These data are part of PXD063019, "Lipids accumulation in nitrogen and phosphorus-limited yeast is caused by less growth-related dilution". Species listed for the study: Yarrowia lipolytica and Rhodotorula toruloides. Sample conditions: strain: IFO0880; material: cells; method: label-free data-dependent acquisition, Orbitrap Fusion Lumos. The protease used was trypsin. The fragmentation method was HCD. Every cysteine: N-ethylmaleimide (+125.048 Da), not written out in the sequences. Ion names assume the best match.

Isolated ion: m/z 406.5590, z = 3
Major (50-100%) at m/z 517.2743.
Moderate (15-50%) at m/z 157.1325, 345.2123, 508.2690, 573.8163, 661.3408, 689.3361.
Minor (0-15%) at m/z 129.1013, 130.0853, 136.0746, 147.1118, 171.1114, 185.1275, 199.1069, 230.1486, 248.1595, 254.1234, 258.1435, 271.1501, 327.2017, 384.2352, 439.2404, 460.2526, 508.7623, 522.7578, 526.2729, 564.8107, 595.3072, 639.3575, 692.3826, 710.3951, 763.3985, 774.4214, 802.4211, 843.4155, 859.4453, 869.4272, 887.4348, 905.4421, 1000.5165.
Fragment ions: 517.2743 is y9^2+; 157.1325 is a2; 573.8163 is y10^2+; 345.2123 is y3; 147.1118 is y1; 136.0746 is immonium Y; 763.3985 is y7; 129.1013 is y1-18; 130.0853 is y1-17; 185.1275 is b2; 271.1501 is internal-NR; 248.1595 is y2; 460.2526 is y8^2+; 564.8107 is y10-18^2+; 508.7623 is y9-17^2+; 327.2017 is y3-18; 199.1069 is internal-PT; 171.1114 is internal-PT-28; 710.3951 is b7; 595.3072 is y5; 384.2352 is internal-LNR; 692.3826 is b7-18; 230.1486 is y2-18; 439.2404 is internal-NRPA
Putative peptide: ALNRPASYPTK
Estimated probability: 99%
Calculated monoisotopic mass: 1216.6564 Da; Matched intensity: 71%; Backbone bonds with an ion: 9 of 10; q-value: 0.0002; Precursor neutral mass: 1216.655 Da